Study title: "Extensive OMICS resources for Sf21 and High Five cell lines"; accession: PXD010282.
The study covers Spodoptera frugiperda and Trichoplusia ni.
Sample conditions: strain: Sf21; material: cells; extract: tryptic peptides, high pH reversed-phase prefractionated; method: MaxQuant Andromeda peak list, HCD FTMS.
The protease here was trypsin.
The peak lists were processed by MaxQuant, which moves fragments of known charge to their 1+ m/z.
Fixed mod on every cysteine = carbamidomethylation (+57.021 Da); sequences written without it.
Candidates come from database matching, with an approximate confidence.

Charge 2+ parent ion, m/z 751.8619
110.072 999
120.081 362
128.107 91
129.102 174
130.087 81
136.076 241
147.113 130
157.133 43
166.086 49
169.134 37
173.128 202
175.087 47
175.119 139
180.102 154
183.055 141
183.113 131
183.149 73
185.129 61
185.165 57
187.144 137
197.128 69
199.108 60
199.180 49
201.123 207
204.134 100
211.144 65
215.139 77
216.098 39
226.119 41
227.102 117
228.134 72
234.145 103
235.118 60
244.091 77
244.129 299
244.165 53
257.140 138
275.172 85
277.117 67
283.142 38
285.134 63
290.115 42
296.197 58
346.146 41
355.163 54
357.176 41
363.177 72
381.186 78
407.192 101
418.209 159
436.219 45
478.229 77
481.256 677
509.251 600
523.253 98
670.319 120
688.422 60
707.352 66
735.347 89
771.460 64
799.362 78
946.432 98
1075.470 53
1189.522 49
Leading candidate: VTLNEFEFSW[Oxidation]SK, probability 0.90
Modified residues: oxidation on W10
Molecular formula: C70H99N15O22
Monoisotopic mass: 1501.7089 Da
Intensity explained: 27%
Cleavages seen: 10 of 11
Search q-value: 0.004
Neutral mass: 1501.709 Da
Residues the ladder does not order: V1-T2
What each peak is:
120.081: imm. F
129.102: y1-H2O
130.087: y1-NH3
147.113: y1
173.128: a2
183.113: b2-H2O
201.123: b2
234.145: y2
296.197: b3-H2O
357.176: int(LNE)
418.209: y3-H2O
436.219: y3
523.253: y4
670.319: y5
799.362: y6
946.432: y7
1075.470: y8
1189.522: y9